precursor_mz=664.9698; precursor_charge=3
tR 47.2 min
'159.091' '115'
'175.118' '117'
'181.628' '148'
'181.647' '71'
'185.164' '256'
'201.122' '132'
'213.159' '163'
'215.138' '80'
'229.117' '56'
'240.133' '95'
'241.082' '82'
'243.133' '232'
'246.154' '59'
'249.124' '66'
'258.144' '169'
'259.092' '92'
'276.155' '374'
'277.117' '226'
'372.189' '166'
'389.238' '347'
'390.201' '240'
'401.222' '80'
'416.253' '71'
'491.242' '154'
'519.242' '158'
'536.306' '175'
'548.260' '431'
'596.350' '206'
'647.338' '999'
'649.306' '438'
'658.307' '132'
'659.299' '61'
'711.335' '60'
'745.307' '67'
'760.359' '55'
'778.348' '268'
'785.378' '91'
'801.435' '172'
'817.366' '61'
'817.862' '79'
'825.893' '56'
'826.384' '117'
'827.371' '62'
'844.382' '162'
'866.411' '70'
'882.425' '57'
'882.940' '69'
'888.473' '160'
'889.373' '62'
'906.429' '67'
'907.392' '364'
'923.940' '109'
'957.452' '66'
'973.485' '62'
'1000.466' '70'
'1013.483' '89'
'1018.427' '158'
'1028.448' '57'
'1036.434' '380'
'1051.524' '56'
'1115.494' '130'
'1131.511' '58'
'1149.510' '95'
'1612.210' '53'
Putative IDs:
* IVESNDWLEEETGNMAR	0.99
Mods: none
Elemental formula: C83H129N23O32S
Calculated monoisotopic mass: 1991.8895 Da
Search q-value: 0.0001
Source protein: Phospholipid-transporting ATPase NEO1 (NEO1, P40527)
Residues: 673-689
Organism: Saccharomyces cerevisiae
Peak assignments:
  159.091 imm W
  175.118 y1
  185.164 a2
  213.159 b2
  246.154 y2
  491.242 y4
  548.260 y5
  649.306 y6
  658.307 b6
  659.299 prec-NH3(3+)
  778.348 y7
  844.382 b7
  889.373 y8-H2O
  907.392 y8
  957.452 b8
  1018.427 y9-H2O
  1036.434 y9
  1131.511 y10-H2O
  1149.510 y10

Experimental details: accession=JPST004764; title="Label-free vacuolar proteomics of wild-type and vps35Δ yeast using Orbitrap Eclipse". The sample originates from Saccharomyces cerevisiae. Conditions of this sample: strain: BY4741; material: isolated vacuoles; genotype: vps35 deletion; time: stationary phase. Enzymatic digestion was performed using trypsin. Mass spectrometer: Orbitrap Eclipse. Fragmentation method: HCD.